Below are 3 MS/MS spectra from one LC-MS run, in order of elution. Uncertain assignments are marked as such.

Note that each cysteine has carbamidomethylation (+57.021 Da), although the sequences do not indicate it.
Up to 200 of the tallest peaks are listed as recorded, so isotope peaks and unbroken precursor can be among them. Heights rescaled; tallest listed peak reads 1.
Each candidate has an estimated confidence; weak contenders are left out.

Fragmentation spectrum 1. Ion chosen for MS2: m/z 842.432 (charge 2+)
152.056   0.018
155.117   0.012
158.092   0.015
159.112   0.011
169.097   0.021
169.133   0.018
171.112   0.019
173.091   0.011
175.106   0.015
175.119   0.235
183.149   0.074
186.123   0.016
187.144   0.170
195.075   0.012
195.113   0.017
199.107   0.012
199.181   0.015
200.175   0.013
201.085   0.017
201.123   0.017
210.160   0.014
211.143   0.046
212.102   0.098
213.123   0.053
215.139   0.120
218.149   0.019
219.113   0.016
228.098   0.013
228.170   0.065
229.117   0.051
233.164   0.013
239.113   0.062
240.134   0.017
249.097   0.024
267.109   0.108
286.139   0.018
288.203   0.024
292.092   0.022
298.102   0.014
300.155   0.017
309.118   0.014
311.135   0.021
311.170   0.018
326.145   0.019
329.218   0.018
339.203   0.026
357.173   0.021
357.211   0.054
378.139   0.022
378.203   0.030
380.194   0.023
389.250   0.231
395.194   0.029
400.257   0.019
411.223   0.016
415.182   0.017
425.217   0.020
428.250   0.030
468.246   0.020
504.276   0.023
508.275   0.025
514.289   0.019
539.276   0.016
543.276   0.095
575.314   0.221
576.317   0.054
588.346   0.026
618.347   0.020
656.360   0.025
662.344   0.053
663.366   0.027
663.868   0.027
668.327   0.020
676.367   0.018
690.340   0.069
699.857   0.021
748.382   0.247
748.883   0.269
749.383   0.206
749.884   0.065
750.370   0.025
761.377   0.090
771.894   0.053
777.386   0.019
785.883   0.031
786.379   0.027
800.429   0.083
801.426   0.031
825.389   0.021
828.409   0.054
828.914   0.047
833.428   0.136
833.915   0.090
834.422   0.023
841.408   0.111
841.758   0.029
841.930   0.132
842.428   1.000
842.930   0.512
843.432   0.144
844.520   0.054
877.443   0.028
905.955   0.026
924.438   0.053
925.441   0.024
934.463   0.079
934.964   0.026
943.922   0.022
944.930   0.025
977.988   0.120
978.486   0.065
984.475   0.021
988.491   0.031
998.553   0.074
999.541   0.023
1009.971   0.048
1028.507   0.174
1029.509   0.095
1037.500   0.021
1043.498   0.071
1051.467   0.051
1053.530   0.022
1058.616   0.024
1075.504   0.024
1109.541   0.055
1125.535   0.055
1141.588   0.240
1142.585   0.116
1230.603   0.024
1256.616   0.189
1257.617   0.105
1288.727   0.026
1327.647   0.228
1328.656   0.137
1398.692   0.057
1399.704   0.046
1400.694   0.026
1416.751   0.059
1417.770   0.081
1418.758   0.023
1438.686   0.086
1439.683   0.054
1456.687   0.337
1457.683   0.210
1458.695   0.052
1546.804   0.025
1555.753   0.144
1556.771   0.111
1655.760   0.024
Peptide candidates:
  KVEADLD(-18.01)GLADADTIR (moderate, 70%)
Measured neutral mass: 1682.849 Da
Peak annotations:
| m/z | ion |
|---|---|
| 158.09 | y1-17 |
| 171.11 | int GL |
| 173.09 | int EA-28 |
| 175.12 | y1 |
| 187.14 | int TI-28 |
| 200.18 | a2 |
| 201.09 | int EA |
| 201.12 | int VE-28 |
| 210.16 | b2-18 |
| 211.14 | b2-17 |
| 215.14 | int TI |
| 228.17 | b2 |
| 229.12 | int VE |
| 288.20 | y2 |
| 300.16 | int VEA |
| 329.22 | a3 |
| 339.20 | b3-18 |
| 357.21 | b3 |
| 389.25 | y3 |
| 400.26 | a4 |
| 411.22 | b4-17 |
| 415.18 | int VEAD |
| 428.25 | b4 |
| 504.28 | y4 |
| 543.28 | b5 |
| 575.31 | y5 |
| 576.32 | y5 isotope |
| 656.36 | b6 |
| 690.34 | y6 |
| 761.38 | y7 |
| 833.43 | precursor-18^2 |
| 833.92 | precursor-17^2 |
| 834.42 | precursor-17^2 isotope |
| 842.43 | precursor^2 |
| 842.93 | precursor^2 isotope |
| 843.43 | precursor^2 2nd isotope |
| 1028.51 | y10 |
| 1029.51 | y10 isotope |
| 1109.54 | b11 |
| 1141.59 | y11 |
| 1142.59 | y11 isotope |
| 1256.62 | y12 |
| 1257.62 | y12 isotope |
| 1327.65 | y13 |
| 1328.66 | y13 isotope |
| 1438.69 | y14-18 |
| 1439.68 | y14-18 isotope |
| 1456.69 | y14 |
| 1457.68 | y14 isotope |
| 1458.70 | y14 2nd isotope |
| 1555.75 | y15 |

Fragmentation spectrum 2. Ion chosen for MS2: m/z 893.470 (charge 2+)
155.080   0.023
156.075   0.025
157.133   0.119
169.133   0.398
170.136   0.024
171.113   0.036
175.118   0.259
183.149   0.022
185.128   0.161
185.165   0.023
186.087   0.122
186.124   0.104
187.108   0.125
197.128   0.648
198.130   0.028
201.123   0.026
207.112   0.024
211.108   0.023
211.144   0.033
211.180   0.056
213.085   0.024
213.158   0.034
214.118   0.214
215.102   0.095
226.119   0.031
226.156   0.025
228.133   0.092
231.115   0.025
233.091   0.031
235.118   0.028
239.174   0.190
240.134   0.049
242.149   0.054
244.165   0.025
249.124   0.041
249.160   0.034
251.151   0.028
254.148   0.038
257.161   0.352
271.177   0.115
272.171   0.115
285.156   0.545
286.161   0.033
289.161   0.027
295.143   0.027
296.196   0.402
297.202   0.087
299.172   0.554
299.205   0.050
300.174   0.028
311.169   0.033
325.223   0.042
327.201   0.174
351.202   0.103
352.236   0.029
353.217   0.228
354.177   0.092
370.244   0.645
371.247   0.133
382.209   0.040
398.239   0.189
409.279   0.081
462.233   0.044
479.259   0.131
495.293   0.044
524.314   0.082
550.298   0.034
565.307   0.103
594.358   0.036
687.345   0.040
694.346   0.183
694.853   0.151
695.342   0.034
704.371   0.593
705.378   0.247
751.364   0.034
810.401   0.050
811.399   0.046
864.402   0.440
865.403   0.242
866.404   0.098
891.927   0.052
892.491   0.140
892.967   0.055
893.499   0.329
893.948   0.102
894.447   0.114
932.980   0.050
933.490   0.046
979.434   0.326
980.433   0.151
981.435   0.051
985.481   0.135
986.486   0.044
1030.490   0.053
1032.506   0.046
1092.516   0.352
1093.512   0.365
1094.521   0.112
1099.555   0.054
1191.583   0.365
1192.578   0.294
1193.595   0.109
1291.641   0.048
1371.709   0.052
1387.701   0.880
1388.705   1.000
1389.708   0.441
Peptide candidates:
  LAGGVPVVLDCPGAQGFK picked at isotope +1 (very high, 99%)
PTMs: only the fixed ones | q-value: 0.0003 | Protein: Aminotransferase (aspC-1, Q5LVW1) | Measured neutral mass: 1784.925 Da (M+1 peak)
Peak annotations:
| m/z | ion |
|---|---|
| 157.13 | a2 |
| 185.13 | b2 |
| 186.09 | int AGG |
| 214.12 | int GGV |
| 226.12 | int PGA |
| 242.15 | b3 |
| 254.15 | int GVP |
| 271.18 | a4 |
| 285.16 | int AGGV |
| 286.16 | int AGGV isotope |
| 296.20 | int VPV |
| 297.20 | int VPV isotope |
| 299.17 | b4 |
| 300.17 | b4 isotope |
| 311.17 | int GGVP |
| 351.20 | y3 |
| 353.22 | int GVPV |
| 354.18 | int PGAQ |
| 370.24 | a5 |
| 371.25 | a5 isotope |
| 398.24 | b5 |
| 409.28 | int PVVL |
| 462.23 | y4-17 |
| 479.26 | y4 |
| 495.29 | b6 |
| 550.30 | y5 |
| 594.36 | b7 |
| 687.35 | y7-17 |
| 694.35 | y13^2 |
| 694.85 | y13^2 isotope |
| 704.37 | y7 |
| 705.38 | y7 isotope |
| 864.40 | y8 |
| 865.40 | y8 isotope |
| 866.40 | y8 2nd isotope |
| 892.97 | precursor^2 |
| 979.43 | y9 |
| 980.43 | y9 isotope |
| 981.44 | y9 2nd isotope |
| 1092.52 | y10 |
| 1093.51 | y10 isotope |
| 1094.52 | y10 2nd isotope |
| 1191.58 | y11 |
| 1192.58 | y11 isotope |
| 1387.70 | y13 |
| 1388.71 | y13 isotope |
| 1389.71 | y13 2nd isotope |

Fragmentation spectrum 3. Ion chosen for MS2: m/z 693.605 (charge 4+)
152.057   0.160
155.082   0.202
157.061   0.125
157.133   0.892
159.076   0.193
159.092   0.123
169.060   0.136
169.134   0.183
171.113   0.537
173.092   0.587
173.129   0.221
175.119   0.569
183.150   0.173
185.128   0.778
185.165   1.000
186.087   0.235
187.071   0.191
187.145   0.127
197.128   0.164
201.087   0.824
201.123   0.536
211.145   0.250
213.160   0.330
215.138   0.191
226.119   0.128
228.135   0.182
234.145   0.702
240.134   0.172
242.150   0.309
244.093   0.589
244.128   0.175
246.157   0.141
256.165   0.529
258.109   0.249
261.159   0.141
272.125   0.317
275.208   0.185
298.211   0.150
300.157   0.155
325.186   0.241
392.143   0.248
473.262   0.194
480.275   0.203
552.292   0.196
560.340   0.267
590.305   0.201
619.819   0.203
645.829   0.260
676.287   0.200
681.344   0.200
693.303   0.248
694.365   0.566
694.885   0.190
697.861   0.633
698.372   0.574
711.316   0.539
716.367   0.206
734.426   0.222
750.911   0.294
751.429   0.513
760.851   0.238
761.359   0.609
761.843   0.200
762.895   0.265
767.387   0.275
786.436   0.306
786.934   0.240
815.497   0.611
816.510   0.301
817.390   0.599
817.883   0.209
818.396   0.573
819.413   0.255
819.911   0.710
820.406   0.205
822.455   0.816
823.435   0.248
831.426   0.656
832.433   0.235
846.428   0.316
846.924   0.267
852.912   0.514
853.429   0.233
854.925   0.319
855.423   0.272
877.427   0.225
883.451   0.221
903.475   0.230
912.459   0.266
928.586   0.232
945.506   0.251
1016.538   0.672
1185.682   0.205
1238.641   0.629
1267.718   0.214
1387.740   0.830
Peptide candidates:
  LSTDEFLAALANEGVSAETVRDFVSK picked at isotope +2 (high, 90%)
PTMs: none | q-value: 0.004 | Protein: Parvulin-like PPIase (SPO2456, Q5LQN2) | Measured neutral mass: 2770.391 Da (M+2 peak)
Peak annotations:
| m/z | ion |
|---|---|
| 173.13 | a2 |
| 201.12 | b2 |
| 234.15 | y2 |
| 480.28 | y4 |
| 619.82 | y11^2 |
| 697.86 | y13^2 |
| 819.41 | y15^2 |
| 819.91 | y15^2 isotope |
| 820.41 | y15^2 2nd isotope |
| 846.43 | y16-17^2 |
| 846.92 | y16-17^2 isotope |
| 854.93 | y16^2 |
| 855.42 | y16^2 isotope |
| 877.43 | b8 |
| 1238.64 | y11 |

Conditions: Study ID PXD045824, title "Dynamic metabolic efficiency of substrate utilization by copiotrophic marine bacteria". Species in the dataset: Alteromonas macleodii and Ruegeria pomeroyi DSS-3. Sample details: strain: DSS-3; material: cells; medium: acetate. The protease used was trypsin. MS/MS acquired on Orbitrap Fusion.